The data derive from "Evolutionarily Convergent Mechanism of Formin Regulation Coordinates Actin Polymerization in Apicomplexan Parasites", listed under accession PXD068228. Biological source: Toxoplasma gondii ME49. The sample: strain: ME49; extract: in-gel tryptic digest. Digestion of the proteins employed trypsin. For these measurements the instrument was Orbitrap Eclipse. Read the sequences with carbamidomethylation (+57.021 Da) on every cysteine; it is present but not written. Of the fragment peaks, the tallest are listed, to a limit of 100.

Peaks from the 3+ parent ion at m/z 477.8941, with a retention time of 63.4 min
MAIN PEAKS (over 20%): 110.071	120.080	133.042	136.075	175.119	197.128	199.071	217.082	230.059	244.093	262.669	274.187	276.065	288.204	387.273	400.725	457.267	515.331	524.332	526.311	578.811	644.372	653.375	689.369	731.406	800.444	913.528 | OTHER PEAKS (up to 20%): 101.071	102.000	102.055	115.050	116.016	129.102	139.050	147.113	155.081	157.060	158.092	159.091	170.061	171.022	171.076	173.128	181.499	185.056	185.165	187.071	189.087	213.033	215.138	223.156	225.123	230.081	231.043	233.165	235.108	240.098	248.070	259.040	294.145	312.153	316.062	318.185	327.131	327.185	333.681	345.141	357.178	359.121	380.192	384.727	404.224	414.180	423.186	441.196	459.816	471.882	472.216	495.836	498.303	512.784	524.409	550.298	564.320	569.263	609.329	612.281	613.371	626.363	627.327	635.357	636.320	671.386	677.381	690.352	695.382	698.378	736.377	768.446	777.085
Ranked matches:
- CDGGELFEHIVR (confidence 0.99)
Calculated monoisotopic mass: 1430.6612 Da
Intensity explained: 52%
Bonds covered: 10 of 11
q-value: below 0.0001
Source protein: non-specific serine/threonine protein kinase (TGME49_253940, S8F7E1)
Position in protein: 162-173
Precursor neutral mass: 1430.660 Da
Order not shown by the fragments: G4-E5
Matched peaks: 175.119 is y1, 274.187 is y2, 387.273 is y3, 524.332 is y4, 262.669 is y4 2+, 653.375 is y5, 327.185 is y5 2+, 800.444 is y6, 400.725 is y6 2+, 913.528 is y7, 457.267 is y7 2+, 550.298 is y9 2+, 578.811 is y10 2+, 636.320 is y11 2+, 276.065 is b2, 158.092 is y1-NH3, 635.357 is y5-H2O, 318.185 is y5-H2O 2+, 512.784 is y8-H2O 2+, 133.042 is a1, 248.070 is a2, 472.216 is p-NH3 3+, 115.050 is internal GG, 187.071 is internal GE, 244.093 is internal GGE, 357.178 is internal GGEL, 359.121 is internal DGGE, 380.192 is internal EHI, 414.180 is internal FEH, 102.055 is immonium E, 110.071 is immonium H, 120.080 is immonium F